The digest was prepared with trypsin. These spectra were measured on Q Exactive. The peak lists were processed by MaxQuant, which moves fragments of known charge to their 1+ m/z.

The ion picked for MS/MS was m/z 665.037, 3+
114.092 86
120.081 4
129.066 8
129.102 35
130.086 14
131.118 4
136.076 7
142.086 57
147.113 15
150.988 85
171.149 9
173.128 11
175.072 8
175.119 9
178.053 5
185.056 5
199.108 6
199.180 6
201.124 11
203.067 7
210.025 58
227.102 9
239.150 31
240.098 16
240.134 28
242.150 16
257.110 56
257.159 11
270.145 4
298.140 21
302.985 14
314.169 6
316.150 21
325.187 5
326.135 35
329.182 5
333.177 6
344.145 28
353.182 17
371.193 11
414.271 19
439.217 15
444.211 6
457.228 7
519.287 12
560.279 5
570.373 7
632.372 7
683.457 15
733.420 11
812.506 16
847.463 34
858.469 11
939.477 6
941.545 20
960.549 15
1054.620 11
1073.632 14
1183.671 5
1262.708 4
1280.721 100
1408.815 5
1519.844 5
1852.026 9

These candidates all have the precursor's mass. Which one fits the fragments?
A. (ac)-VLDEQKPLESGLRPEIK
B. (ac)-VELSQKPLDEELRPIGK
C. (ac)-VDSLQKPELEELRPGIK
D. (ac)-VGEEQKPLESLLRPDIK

Select C ((ac)-VDSLQKPELEELRPGIK). Count of matched b and y ions: 4 for A, 8 for B, 16 for C and 4 for D.

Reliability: almost certain
Marked peaks: 147.11 y1, 414.27 y4, 570.37 y5, 683.46 y6, 812.51 y7, 941.55 y8, 1054.62 y9, 1183.67 y10, 1280.72 y11, 1408.82 y12, 1852.03 y16, 142.09 b1, 257.11 b2, 344.15 b3, 457.23 b4, 939.48 b8, 129.10 y1-H2O, 130.09 y1-NH3, 1262.71 y11-H2O, 1519.84 y13-NH3, 326.14 b3-H2O, 439.22 b4-H2O, 114.09 a1, 316.15 a3, 173.13 internal SL-CO, 175.07 internal DS-CO, 185.06 internal DS-H2O, 199.11 internal PE-CO, 201.12 internal SL, 203.07 internal DS, 227.10 internal PE, 242.15 internal LQ, 257.16 internal QK, 329.18 internal SLQ, 444.21 internal DSLQ